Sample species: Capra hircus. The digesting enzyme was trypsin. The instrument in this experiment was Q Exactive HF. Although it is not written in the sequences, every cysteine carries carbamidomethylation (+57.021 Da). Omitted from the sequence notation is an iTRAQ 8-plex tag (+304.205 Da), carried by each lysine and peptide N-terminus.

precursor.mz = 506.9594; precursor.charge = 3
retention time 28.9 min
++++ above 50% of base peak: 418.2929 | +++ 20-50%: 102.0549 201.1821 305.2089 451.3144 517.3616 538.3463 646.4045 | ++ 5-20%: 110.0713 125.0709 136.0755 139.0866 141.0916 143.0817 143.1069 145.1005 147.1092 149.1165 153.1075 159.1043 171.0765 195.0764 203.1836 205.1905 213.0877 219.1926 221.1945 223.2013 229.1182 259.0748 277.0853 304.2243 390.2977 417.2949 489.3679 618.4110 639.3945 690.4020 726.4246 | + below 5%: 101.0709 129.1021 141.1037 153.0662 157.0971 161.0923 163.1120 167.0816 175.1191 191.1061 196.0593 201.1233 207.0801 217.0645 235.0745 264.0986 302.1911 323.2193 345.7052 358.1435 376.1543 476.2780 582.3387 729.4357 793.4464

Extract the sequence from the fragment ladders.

The precursor at m/z 506.9594 with charge 3+ has a neutral mass of 1517.856 Da.

Stepping through the y ions from the C-terminus, beginning from water plus a proton (19.018):
y1 451.3144: +432.2966 = K(+304.21)
y2 538.3463: +87.0319 = S
y3 639.3945: +101.0482 = T
y4 726.4246: +87.0301 = S
From the last y ion up to MH+: 792.44 = a gap, left open

b ladder as read from the N-terminus, with a proton (1.007) as the base:
b1 418.2929: +417.2856 = L/I with the terminal +304.21
b2 517.3616: +99.0687 = V
b3 646.4045: +129.0429 = E

Between the cleavages of b 646.4045 and y 726.4246, by the precursor mass: 147.04 = M(+15.99)

The matching sequence is IVEM[Oxidation]STSK, which has a calculated mass of 1517.858 Da. The mass differences alone cannot distinguish L from I.

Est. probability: 99%
Labelled peaks: 102.0549 E immonium | 201.1233 int VE-CO | 207.0801 int M[Oxidation]S-CO | 217.0645 int M[Oxidation]S-H2O | 229.1182 int VE | 235.0745 int M[Oxidation]S | 259.0748 int EM[Oxidation]-H2O | 277.0853 int EM[Oxidation] | 305.2089 intact tag | 358.1435 int VEM[Oxidation]-H2O | 376.1543 int VEM[Oxidation] | 390.2977 a1 | 418.2929 b1 | 451.3144 y1 | 489.3679 a2 | 517.3616 b2 | 538.3463 y2 | 618.4110 a3 | 639.3945 y3 | 646.4045 b3 | 726.4246 y4 | 729.4357 b4-CH4SO